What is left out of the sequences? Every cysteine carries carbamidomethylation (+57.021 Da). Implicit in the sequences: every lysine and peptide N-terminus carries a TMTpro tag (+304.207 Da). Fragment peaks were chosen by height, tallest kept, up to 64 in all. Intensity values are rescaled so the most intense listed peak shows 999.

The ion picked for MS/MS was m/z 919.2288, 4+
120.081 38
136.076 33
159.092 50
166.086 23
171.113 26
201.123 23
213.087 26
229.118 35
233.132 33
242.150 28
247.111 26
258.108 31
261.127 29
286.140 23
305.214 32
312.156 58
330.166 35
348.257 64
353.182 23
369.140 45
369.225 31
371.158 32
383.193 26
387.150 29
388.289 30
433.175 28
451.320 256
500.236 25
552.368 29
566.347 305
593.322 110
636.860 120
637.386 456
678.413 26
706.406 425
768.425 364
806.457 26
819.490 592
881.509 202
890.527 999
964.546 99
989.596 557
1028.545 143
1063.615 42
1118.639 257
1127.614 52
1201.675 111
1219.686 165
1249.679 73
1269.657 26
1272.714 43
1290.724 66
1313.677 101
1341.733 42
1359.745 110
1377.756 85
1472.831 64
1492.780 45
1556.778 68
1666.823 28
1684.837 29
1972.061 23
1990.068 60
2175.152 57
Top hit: SSNLLAVETASLEEQLQGWGEVM[Oxidation]LMADK (99%)
Modifications: oxidation on M23 | Chemical formula: C147[13C]14H263N35[15N]4O53S2 | Calculated monoisotopic mass: 3672.8876 Da | Mass error: -0.4 ppm | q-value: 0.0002 | Observed mass: 3672.886 Da
Ions assigned:
| m/z | ion |
|---|---|
| 890.53 | b6 |
| 819.49 | b5 |
| 989.60 | b7 |
| 637.39 | y3 |
| 706.41 | b4 |
| 768.43 | y4 |
| 566.35 | y2 |
| 1118.64 | b8 |
| 451.32 | y1 |
| 881.51 | y5 |
| 1219.69 | b9 |
| 1028.55 | y6 |
| 1201.68 | b9-H2O |
| 593.32 | b3 |
| 1359.75 | b11-H2O |
| 1313.68 | y9 |
| 964.55 | y6-CH4SO |
| 1377.76 | b11 |
| 1249.68 | y9-CH4SO |
| 1556.78 | y11 |
| 1290.72 | b10 |
| 1472.83 | b12-H2O |
| 1990.07 | b16 |
| 312.16 | internal VET-H2O |
| 2175.15 | b18 |
| 1127.61 | y7 |
| 159.09 | immonium W |
| 369.14 | internal EEQ-H2O |
| 1492.78 | y11-CH4SO |
| 1272.71 | b10-H2O |
| 1063.62 | y7-CH4SO |
| 229.12 | internal VE |
| 330.17 | internal VET |
| 233.13 | internal M[Oxidation]L-CO |
| 305.21 | whole tag |
| 258.11 | internal EQ |
| 387.15 | internal EEQ |
| 261.13 | internal M[Oxidation]L |
| 1684.84 | y12 |
| 242.15 | internal QL |
| 433.18 | internal GEVM[Oxidation] |
| 1666.82 | y12-H2O |
| 247.11 | internal VM[Oxidation] |
| 678.41 | a4 |
| 171.11 | internal AV |
| 500.24 | internal LEEQ |
| 286.14 | internal GEV |
| 201.12 | internal SL |
| 1972.06 | b16-H2O |

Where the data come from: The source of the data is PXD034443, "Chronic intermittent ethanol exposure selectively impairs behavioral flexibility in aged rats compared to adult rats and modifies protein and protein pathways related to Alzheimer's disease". Organism: Rattus norvegicus. Sample conditions: material: hippocampus; time: aged (70 weeks old at start); tmt mix: ethanol gavage and water gavage rats; fraction: 1. Digest: trypsin. Instrument of acquisition: Q Exactive HF.